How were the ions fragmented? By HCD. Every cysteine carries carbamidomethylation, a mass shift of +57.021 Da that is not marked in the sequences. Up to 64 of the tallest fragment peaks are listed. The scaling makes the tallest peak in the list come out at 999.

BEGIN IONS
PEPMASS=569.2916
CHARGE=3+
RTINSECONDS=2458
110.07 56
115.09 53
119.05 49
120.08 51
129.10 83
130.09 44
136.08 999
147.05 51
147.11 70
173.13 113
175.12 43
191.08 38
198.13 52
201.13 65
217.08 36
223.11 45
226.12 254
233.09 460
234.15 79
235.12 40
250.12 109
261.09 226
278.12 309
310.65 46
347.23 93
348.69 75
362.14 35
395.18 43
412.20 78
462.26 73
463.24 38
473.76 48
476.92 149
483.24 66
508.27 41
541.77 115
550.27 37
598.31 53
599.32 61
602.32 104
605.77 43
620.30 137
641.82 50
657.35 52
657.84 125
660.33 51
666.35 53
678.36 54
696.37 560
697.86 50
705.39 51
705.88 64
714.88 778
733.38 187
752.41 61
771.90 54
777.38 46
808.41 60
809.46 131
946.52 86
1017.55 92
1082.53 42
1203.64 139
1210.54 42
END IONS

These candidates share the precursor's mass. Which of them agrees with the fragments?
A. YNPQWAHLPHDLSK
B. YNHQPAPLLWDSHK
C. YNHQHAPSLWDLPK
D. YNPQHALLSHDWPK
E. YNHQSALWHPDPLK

Candidate A: YNPQWAHLPHDLSK.

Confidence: near certain, 99%
Marked peaks: Imm-Y (136.08) | y12 2+ (714.88) | y6 (696.37) | b2 (278.12) | internal PQ (226.12) | b2-NH3 (261.09) | internal PQWAHL (733.38) | y12 3+ (476.92) | y10 (1203.64) | internal PQWAH (620.30) | y7 (809.46) | y11-NH3 2+ (657.84) | internal LS-CO (173.13) | a2 (250.12) | y10 2+ (602.32) | y3 (347.23) | y9 (1017.55) | y8 (946.52) | y1-H2O (129.10) | y2 (234.15) | internal PQW (412.20) | y6 2+ (348.69) | y4 (462.26) | y1 (147.11) | internal PQWA (483.24) | internal LS (201.13) | y12-H2O 2+ (705.88) | y5 (599.32) | Imm-H (110.07) | y6-H2O (678.36) | y13 2+ (771.90) | y11 2+ (666.35) | internal PQ-CO (198.13) | y11-H2O 2+ (657.35) | y8 2+ (473.76) | y1-NH3 (130.09) | internal WAH (395.18) | internal WAHL (508.27) | internal PH (235.12) | internal LPHD (463.24) | internal PHDLS (550.27)